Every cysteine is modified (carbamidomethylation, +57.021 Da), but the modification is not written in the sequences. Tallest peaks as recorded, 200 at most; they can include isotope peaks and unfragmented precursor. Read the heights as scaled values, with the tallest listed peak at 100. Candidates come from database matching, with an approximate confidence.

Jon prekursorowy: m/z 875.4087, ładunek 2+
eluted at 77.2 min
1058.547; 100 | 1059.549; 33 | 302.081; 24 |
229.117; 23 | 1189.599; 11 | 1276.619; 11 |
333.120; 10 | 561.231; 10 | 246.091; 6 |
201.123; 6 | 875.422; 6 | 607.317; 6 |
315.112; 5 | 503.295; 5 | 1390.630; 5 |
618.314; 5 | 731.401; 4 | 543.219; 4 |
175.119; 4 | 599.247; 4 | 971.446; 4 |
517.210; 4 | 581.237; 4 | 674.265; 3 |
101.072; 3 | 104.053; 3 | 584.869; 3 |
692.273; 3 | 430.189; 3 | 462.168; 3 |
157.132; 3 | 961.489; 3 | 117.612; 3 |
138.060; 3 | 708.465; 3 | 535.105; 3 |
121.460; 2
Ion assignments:
y1	175.119
y4	503.295
y5	618.314
y6	731.401
y8	961.489
y9	1058.547
y10	1189.599
y11	1276.619
b2	229.117
b5	561.231
b6	692.273
b5-H2O	543.219
b6-H2O	674.265
a2	201.123
internal MN	246.091
internal MNS-H2O	315.112
internal MNS	333.120
internal EMNS	462.168
Imm-Q	101.072
Imm-M	104.053
y9 iso1	1059.549
Likeliest peptide: VEMNSMPTELDQVTR
Match probability: 99%
Other possibilities: -
Formula: C71H120N20O27S2 | Theoretical neutral mass: 1748.8073 Da | Precursor error: -2.6 ppm | Share of listed intensity explained: 77% | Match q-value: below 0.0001 | Source protein: Chaperone protein ClpB (clpB, A0A3Q8CCA7) | Position in protein: 404-418 | Taxon: Liquorilactobacillus hordei | Neutral mass: 1748.803 Da | Order taken from the database: V1-E2, M3-N4, T8-E9, Q12-T14

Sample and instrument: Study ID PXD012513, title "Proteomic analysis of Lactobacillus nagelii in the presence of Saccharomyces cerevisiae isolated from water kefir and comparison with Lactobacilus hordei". Sample conditions: organism: Liquorilactobacillus hordei; strain: TMW 1.1822; material: whole culture cells; treatment: none (single culture); time: 10 hour; medium: water kefir medium. The enzyme used for digestion was trypsin. MS/MS on Q Exactive HF, fragmentation by HCD.